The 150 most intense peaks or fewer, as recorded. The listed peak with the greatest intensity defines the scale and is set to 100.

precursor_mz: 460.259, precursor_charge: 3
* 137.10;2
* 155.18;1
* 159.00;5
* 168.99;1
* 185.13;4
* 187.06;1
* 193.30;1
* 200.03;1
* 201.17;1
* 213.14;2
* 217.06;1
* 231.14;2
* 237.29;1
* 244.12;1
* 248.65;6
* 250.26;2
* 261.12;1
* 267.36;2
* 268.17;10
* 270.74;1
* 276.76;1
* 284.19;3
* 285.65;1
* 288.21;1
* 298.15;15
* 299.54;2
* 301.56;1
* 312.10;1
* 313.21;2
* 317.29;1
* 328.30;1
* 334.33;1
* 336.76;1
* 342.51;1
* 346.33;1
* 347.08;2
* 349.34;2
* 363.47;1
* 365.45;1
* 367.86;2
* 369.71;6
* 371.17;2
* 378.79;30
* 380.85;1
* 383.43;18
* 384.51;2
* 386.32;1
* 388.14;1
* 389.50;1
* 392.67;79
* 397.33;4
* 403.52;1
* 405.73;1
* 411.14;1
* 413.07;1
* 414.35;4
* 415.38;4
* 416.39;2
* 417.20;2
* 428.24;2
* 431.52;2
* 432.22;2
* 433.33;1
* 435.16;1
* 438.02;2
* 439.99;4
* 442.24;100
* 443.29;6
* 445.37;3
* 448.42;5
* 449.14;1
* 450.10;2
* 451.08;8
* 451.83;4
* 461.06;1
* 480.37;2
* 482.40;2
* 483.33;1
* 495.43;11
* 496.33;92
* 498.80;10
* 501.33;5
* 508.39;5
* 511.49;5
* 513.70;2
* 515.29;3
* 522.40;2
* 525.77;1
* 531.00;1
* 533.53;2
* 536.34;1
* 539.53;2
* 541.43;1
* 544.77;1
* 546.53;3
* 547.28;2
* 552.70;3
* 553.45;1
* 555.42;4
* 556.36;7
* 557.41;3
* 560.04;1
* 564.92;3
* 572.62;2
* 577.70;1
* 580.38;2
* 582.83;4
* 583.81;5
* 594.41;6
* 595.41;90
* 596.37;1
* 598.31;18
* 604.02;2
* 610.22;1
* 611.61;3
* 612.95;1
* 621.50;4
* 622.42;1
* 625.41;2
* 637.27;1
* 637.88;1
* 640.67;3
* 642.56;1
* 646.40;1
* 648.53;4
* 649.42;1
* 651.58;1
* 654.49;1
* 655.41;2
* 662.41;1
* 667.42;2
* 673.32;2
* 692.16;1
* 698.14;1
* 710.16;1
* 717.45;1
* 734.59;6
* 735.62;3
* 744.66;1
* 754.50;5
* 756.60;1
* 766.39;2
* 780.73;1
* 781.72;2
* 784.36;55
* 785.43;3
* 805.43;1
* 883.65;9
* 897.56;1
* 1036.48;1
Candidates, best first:
#1 LHYSPWVIDIK[Label:13C(6)15N(2)], 99%
PTMs: a heavy SILAC label on K11; Molecular formula: C61[13C]6H99N13[15N]2O16; Calculated mass: 1377.7536 Da; Explained intensity: 61%; Bonds covered: 8 of 10; Protein's organism: Staphylococcus aureus; Neutral mass: 1377.755 Da; Residues whose order the peaks leave open: L1-H2, I10-K11
Matched peaks: 442.24: b7^2 | 496.33: y4 | 595.41: y5 | 392.67: b6^2 | 784.36: b6 | 598.31: b5 | 298.15: y5^2 | 498.80: b8^2 | 268.17: y2 | 883.65: b7 | 248.65: y4^2 | 501.33: b4 | 414.35: b3 | 564.92: y9^2 | 785.43: b6 M+1 | 137.10: y1-18 | 596.37: y5 M+1

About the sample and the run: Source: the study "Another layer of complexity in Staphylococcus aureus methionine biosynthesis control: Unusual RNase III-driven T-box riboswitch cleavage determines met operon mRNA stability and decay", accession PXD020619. The biological source of the sample is Staphylococcus aureus subsp. aureus str. Newman. Digest: trypsin. Fragmentation = CID. Fragment m/z values are accurate only to about 0.5.